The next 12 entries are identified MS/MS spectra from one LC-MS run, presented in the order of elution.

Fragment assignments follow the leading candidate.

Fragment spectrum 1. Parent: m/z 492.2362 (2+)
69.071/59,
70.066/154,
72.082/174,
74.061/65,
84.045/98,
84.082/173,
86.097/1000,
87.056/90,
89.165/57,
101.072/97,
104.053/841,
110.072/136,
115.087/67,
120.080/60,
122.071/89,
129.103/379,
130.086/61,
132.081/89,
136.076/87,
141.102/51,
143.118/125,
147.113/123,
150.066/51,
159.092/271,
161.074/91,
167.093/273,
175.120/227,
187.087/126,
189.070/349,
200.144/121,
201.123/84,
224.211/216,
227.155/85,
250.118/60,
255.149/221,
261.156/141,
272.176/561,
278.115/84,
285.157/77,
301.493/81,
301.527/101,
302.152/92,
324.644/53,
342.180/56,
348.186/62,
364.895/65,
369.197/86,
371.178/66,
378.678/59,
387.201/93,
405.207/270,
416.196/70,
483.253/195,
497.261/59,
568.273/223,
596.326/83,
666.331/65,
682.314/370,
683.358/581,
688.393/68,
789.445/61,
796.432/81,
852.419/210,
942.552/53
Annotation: y1 +K 147.113; y2 +N 261.156; y3 +S 348.186; y4 +G 405.207; y5 +Y 568.273; y6 +N 682.314; y8 +GI 852.419; b2 +MG 189.070; b3 +I 302.152; b4 +N 416.196; y1-H2O 129.103; y1-NH3 130.086; y4-H2O 387.201; a2 161.074; GIN internal 285.157; imm K-NH3 84.082; imm L/I 86.097; imm N 87.056; imm M 104.053; imm Y 136.076
Peptide: MGINYGSNK - 0.99
Theoretical neutral mass: 982.4542 Da | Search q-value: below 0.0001 | Precursor neutral mass: 982.458 Da | Order taken from the database: none

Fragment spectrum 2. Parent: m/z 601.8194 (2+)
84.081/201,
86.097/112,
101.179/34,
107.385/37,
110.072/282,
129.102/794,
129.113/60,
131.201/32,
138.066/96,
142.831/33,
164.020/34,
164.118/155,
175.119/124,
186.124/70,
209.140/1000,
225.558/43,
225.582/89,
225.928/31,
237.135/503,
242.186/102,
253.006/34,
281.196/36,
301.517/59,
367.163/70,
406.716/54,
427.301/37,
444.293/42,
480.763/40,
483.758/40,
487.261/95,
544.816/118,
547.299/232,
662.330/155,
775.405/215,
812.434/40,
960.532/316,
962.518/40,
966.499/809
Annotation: y1 +R 175.119; y5 487.261; y8 +PDL 812.434; y8^2+ 406.716; y10 +PG 966.499; y10^2+ 483.758; b2 +HV 237.135; a2 209.140; PGPD internal 367.163; imm L/I 86.097; imm H 110.072; imm R 129.113
Peptide: HVPGPDLPTGGR - 0.90
Theoretical neutral mass: 1201.6204 Da | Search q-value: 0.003 | Protein match: DNA topoisomerase (ATP-hydrolyzing) (OGH68_27890, A0ABY6ID27) | Precursor neutral mass: 1201.624 Da | Order taken from the database: H1-V2, P3-G4, P5-L7, P8-G11
Another precursor seems to contribute: LKGKLDGIAMR [z=2] - b2 242.186; b4 427.301; y5 547.299; y6 662.330; y9 960.532

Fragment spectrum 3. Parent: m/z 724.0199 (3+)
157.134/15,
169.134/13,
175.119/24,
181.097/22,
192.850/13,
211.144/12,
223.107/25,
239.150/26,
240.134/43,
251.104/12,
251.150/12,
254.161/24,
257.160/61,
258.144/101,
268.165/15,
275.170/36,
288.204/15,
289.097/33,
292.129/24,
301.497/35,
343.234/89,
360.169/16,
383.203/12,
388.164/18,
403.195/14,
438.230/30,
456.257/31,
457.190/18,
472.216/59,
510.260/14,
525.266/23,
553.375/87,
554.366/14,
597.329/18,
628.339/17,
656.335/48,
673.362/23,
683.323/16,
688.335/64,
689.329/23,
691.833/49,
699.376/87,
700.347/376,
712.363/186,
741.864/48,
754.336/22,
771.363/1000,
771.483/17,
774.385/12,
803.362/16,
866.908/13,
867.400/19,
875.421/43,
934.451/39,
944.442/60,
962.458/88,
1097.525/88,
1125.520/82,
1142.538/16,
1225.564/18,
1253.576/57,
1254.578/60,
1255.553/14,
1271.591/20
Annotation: y2 +QK 275.170; y3 +Y 438.230; y4 +S 525.266; y5 +Y 688.335; y6 +D 803.362; y11^2+ 700.347; b4 456.257; b6 +AE 656.335; b7 +D 771.363; b13^2+ 741.864; b15^2+ +YS 866.908; y2-H2O 257.160; y2-NH3 258.144; y11-NH3^2+ 691.833; b5-NH3 510.260; b7-NH3 754.336; a2 157.134; a6 628.339; YS-CO internal 223.107; YS internal 251.104; PR internal 254.161; YQ internal 292.129; PRE internal 383.203; DRAE internal 472.216; PRETLD internal 712.363
Peptide: ALDRAEDPRETLDYSYQK - 0.90
Theoretical neutral mass: 2169.0338 Da | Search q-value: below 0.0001 | Protein match: PspA/IM30 family protein (OGH68_09520, A0ABY6I4D9) | Precursor neutral mass: 2169.038 Da | Order taken from the database: A1-R4, A5-E6, P8-L12, Q17-K18

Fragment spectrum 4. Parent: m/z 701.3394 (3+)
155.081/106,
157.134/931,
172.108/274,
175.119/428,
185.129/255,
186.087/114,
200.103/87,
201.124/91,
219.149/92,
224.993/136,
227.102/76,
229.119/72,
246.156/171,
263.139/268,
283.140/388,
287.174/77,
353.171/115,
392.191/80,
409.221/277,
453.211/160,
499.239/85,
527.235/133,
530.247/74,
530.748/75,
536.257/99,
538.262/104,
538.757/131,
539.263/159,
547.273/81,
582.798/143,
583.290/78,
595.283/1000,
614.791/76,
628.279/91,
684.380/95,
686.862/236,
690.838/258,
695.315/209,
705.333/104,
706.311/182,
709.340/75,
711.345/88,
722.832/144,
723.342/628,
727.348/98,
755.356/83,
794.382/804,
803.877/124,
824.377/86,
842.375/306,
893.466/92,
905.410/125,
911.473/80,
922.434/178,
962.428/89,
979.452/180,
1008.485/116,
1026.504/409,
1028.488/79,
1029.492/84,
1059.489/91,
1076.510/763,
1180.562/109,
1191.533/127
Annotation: y1 +R 175.119; y2 +A 246.156; y3 +Y 409.221; y4 +E 538.262; y5 +G 595.283; y6 +Q 723.342; y7 +A 794.382; y8 +Q 922.434; y9 +G 979.452; y10 +P 1076.510; y10^2+ 538.757; y11 +D 1191.533; b2 +AL 185.129; b7 711.345; b9 +TV 911.473; b10 +D 1026.504; b12 +PG 1180.562; y3-NH3 392.191; y6-H2O 705.333; y6-NH3 706.311; y6-H2O^2+ 353.171; y8-NH3 905.410; y8-NH3^2+ 453.211; y9-NH3 962.428; y10-NH3 1059.489; y10-NH3^2+ 530.247; b9-H2O 893.466; b10-H2O 1008.485; a2 157.134; PG internal 155.081; QA-CO internal 172.108; NA internal 186.087; QA internal 200.103; TV internal 201.124; PGQ internal 283.140; y10-NH3^2+ isotope 530.748; y10^2+ isotope 539.263
Peptide: ALFGNAHTVDPGQAQGEYAR - 0.99
Theoretical neutral mass: 2100.9977 Da | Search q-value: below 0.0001 | Precursor neutral mass: 2100.996 Da | Order taken from the database: A1-L2, F3-H7, T8-V9

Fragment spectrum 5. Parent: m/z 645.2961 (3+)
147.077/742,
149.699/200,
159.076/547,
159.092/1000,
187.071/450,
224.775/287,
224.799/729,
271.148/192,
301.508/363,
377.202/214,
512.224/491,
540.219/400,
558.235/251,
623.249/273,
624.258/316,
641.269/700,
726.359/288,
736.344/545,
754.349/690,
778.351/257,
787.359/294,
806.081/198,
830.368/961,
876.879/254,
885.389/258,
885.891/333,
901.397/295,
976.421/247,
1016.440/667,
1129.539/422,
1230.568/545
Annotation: y2 +AG 147.077; y10 976.421; b2 +EG 187.071; b5 +SFH 558.235; b14^2+ 787.359; y9-H2O 901.397; b5-H2O 540.219; b6-H2O 641.269; b7-H2O 754.349; b14-H2O^2+ 778.351; b16-H2O^2+ 885.389; b16-NH3^2+ 885.891; a2 159.076; imm W 159.092
Peptide: EGSFHTLWGGDRTEVDAG - 0.90
Theoretical neutral mass: 1932.8602 Da | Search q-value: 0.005 | Protein match: 6-phosphogluconate dehydrogenase, decarboxylating (gndA, A0ABY6IFW0) | Precursor neutral mass: 1932.866 Da | Order taken from the database: E1-G2, S3-H5, T6-W8, G9-E14, V15-D16, A17-G18

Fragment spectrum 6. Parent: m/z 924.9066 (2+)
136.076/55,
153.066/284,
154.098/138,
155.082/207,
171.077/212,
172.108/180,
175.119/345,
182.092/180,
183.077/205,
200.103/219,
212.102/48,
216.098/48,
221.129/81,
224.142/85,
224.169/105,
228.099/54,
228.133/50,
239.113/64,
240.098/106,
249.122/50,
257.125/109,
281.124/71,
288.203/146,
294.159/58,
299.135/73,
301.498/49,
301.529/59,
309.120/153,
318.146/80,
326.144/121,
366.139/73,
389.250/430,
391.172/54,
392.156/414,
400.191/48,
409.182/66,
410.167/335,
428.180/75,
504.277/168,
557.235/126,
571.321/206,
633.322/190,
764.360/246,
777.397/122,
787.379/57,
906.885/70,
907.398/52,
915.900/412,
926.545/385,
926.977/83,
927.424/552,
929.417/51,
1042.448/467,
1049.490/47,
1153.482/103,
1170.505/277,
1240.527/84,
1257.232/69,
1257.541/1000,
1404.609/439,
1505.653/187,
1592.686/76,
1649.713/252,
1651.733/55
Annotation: y1 +R 175.119; y2 +L 288.203; y3 +T 389.250; y4 +D 504.277; y5 +E 633.322; y6 +M 764.360; y7 +Y 927.424; y8 +D 1042.448; y9 +Q 1170.505; y10 +S 1257.541; y11 +F 1404.609; y12 +T 1505.653; y13 +S 1592.686; y14 +G 1649.713; b2 +QA 200.103; b3 +G 257.125; y9-NH3 1153.482; y10-NH3 1240.527; b2-H2O 182.092; b2-NH3 183.077; b3-H2O 239.113; b3-NH3 240.098; b4-H2O 326.144; b5-NH3 428.180; a2 172.108; precursor-H2O^2+ 915.900; SQ internal 216.098; TF-CO internal 221.129; TF internal 249.122; imm Y 136.076
Peptide: QAGSTFSQDYMEDTLR - 0.99
Theoretical neutral mass: 1847.7996 Da | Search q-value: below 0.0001 | Protein match: NAD-glutamate dehydrogenase (OGH68_13615, A0ABY6I991) | Precursor neutral mass: 1847.799 Da | Order taken from the database: Q1-A2

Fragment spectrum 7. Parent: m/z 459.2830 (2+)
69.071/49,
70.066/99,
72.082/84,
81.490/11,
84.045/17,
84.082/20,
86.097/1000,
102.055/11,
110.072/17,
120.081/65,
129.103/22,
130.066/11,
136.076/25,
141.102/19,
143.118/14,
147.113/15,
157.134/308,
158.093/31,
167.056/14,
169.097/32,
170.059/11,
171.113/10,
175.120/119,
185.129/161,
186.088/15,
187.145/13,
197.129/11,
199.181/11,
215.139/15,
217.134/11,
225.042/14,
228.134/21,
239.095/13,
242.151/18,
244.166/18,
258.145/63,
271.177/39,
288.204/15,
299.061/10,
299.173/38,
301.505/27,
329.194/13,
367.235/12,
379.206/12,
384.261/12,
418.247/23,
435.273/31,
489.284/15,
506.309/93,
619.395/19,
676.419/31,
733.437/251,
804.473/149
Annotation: y1 +R 175.120; y2 +L 288.204; y3 +F 435.273; y4 +A 506.309; y5 +L 619.395; y6 +G 676.419; y7 +G 733.437; y8 +A 804.473; b2 +IA 185.129; b3 +G 242.151; b4 +G 299.173; y1-NH3 158.093; y2-NH3 271.177; y3-NH3 418.247; y4-NH3 489.284; a2 157.134; GL-CO internal 143.118; GL internal 171.113; AGG internal 186.088; GGL internal 228.134; imm L/I 86.097; imm F 120.081
Peptide: IAGGLAFLR - 0.99
Theoretical neutral mass: 916.5494 Da | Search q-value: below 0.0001 | Protein match: 1-acyl-sn-glycerol-3-phosphate acyltransferase (OGH68_20760, A0ABY6I9H8) | Precursor neutral mass: 916.551 Da | Order taken from the database: none

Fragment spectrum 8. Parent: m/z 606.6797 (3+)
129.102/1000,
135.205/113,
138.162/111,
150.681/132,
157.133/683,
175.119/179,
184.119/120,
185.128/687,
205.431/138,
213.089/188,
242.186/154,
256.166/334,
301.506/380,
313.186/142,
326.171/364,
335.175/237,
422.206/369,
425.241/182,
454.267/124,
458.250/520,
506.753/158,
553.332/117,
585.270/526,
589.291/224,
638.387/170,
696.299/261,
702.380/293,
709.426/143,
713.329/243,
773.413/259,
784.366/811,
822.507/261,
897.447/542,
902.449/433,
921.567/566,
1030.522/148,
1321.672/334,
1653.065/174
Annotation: y3 +GMK 335.175; y4 +S 422.206; y5 +Y 585.270; y6 +Q 713.329; y7 +A 784.366; y8 +I 897.447; y12 1321.672; b2 +IA 185.128; b3 +A 256.166; b7 709.426; b8 +L 822.507; b9 +V 921.567; y1-H2O 129.102; y6-NH3 696.299; y14-NH3^2+ 773.413; a2 157.133; PD internal 213.089; LK internal 242.186; IAQ internal 313.186; PDL internal 326.171; PDLV internal 425.241; LKPD internal 454.267
Peptide: IAALKPDLVIAQYSGMK - 0.99
Theoretical neutral mass: 1817.0121 Da | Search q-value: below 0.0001 | Protein match: Iron-siderophore ABC transporter substrate-binding protein (OGH68_30810, A0ABY6IEI3) | Precursor neutral mass: 1817.017 Da | Order taken from the database: I1-A2, L4-K5, P6-D7, G15-K17

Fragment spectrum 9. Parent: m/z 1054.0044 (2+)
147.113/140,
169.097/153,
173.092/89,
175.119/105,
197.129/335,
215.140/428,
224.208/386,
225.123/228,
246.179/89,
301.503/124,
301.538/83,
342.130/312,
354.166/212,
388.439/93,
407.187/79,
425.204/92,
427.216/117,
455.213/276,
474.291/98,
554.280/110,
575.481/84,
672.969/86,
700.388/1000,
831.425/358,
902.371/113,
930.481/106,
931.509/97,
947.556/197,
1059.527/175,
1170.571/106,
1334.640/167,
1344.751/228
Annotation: y1 +K 147.113; y2 +V 246.179; y4 +DL 474.291; y6 +PE 700.388; y7 +M 831.425; y8 +V 930.481; y9 +E 1059.527; y11 +FQ 1334.640; y10-NH3 1170.571; b2-H2O 225.123; b3-H2O 354.166; b4-H2O 425.204; b8-H2O 902.371; a2 215.140; PED internal 342.130; PEDL internal 455.213; PEDLV internal 554.280
Peptide: EIEASDQFQEVMPEDLVK - 0.90
Theoretical neutral mass: 2105.9827 Da | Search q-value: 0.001 | Protein match: ATP-dependent Clp protease ATP-binding subunit ClpX (clpX, A0ABY6I5V9) | Precursor neutral mass: 2105.994 Da | Order taken from the database: E1-Q7, F8-Q9, P13-E14, D15-L16

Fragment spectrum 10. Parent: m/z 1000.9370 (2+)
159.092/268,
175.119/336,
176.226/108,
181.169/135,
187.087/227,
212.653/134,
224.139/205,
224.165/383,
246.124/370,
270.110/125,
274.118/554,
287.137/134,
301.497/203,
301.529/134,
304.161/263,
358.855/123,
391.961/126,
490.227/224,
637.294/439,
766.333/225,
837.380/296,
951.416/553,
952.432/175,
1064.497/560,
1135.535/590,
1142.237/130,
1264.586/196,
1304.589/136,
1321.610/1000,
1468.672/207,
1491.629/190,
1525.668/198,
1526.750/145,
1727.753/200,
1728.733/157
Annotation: y1 +R 175.119; y2 +E 304.161; y4 +GE 490.227; y5 +F 637.294; y6 +E 766.333; y7 +A 837.380; y8 +N 951.416; y9 +L 1064.497; y10 +A 1135.535; y11 +E 1264.586; y12 +G 1321.610; y13 +F 1468.672; y16 +SDG 1727.753; b2 +SW 274.118; y2-NH3 287.137; y12-NH3 1304.589; a2 246.124; imm W 159.092
Peptide: SWSDGFGEALNAEFGEER - 0.99
Theoretical neutral mass: 1999.8548 Da | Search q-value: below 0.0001 | Precursor neutral mass: 1999.859 Da | Order taken from the database: S1-W2, S3-G5, G15-E16

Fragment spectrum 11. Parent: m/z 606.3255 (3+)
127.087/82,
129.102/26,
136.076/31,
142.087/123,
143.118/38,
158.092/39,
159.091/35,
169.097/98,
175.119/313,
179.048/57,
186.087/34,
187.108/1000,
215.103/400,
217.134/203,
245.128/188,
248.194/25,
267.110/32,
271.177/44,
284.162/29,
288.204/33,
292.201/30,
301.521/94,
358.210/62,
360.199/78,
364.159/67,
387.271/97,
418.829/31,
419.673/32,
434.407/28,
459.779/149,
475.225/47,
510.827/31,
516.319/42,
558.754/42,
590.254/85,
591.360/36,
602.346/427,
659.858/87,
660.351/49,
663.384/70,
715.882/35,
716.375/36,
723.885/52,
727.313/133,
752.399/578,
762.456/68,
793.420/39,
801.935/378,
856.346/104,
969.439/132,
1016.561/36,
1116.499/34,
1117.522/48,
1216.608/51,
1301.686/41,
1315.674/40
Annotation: y1 +R 175.119; y2 +L 288.204; y3 +V 387.271; y4 +E 516.319; y5 +F 663.384; y6 +V 762.456; y7^2+ +R 459.779; y10^2+ +GLD 602.346; y11^2+ +D 659.858; y12^2+ +Q 723.885; y13^2+ +G 752.399; y14^2+ +V 801.935; b2 +DV 215.103; y1-NH3 158.092; y2-NH3 271.177; y8-NH3 1016.561; y11-NH3 1301.686; y14-NH3^2+ 793.420; a2 187.108; GQ internal 186.087
Peptide: DVVGQDGLDRVFEVLR - 0.99
Theoretical neutral mass: 1815.9479 Da | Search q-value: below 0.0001 | Protein match: CarD family transcriptional regulator (OGH68_16620, A0ABY6I7Y0) | Precursor neutral mass: 1815.955 Da | Order taken from the database: D1-V2, G7-D9

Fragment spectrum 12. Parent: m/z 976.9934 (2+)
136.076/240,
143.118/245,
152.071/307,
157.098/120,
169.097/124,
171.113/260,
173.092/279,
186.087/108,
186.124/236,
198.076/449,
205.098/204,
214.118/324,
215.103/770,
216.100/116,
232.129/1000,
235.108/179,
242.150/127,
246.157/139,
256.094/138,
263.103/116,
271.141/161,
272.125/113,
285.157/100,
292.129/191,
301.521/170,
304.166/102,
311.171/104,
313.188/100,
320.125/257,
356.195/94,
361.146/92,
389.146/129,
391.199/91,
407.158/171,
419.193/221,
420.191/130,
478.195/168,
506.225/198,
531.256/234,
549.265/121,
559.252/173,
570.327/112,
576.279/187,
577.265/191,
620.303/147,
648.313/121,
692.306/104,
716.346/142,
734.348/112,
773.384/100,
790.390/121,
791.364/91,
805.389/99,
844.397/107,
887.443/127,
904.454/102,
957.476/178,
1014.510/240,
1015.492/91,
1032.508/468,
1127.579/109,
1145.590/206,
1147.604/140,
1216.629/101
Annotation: y2 +NV 232.129; b2 +AV 171.113; b4 +GQ 356.195; b6 +GY 576.279; b8 +AS 734.348; b9 +G 791.364; b10 +L 904.454; b12 +AG 1032.508; b13 +I 1145.590; b14 +A 1216.629; y2-H2O 214.118; y2-NH3 215.103; y3-H2O 313.188; b6-NH3 559.252; b8-H2O 716.346; b10-NH3 887.443; b11-H2O 957.476; b12-H2O 1014.510; b12-NH3 1015.492; b13-H2O 1127.579; a2 143.118; VG internal 157.098; GQ internal 186.087; FG internal 205.098; ASG internal 216.100; YA internal 235.108; GLA internal 242.150; DF internal 263.103; GVN internal 271.141; VGQ internal 285.157; GYA internal 292.129; FGV internal 304.166; DFG internal 320.125; SDFG internal 407.158; DFGV internal 419.193; QGYA internal 420.191; imm Y 136.076
Peptide: AVGQGYASGLAGIASDFGVNV - 0.99
Theoretical neutral mass: 1951.9640 Da | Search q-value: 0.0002 | Protein match: TerD family protein (OGH68_03845, A0ABY6I3U0) | Precursor neutral mass: 1951.972 Da | Order taken from the database: A1-V2, G3-Q4, G5-Y6, A7-S8, A11-G12, S15-V19, N20-V21

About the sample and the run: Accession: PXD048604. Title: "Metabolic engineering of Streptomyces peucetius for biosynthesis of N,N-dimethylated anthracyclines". The material is from Streptomyces peucetius subsp. caesius. The peptides come from proteins digested with trypsin. Instrument = Q Exactive HF; fragmentation = HCD.